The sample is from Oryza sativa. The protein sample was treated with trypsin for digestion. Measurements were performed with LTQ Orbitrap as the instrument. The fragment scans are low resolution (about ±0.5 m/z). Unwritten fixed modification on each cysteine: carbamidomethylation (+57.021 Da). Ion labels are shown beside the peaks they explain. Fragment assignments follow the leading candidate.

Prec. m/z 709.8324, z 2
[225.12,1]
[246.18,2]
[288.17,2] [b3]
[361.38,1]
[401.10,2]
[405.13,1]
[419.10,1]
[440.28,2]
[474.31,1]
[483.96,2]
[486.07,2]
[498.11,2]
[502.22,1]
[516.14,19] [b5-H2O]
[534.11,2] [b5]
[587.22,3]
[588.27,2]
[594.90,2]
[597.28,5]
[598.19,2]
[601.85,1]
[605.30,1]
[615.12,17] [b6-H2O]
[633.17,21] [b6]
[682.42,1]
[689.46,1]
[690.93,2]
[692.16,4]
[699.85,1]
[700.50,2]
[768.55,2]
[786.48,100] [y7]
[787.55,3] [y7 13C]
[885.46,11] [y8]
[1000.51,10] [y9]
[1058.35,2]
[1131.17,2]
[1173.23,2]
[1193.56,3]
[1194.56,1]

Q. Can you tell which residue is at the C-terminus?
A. Arginine [R].

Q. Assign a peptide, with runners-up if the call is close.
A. ESAMDVPTNLDAR
Probability: 99%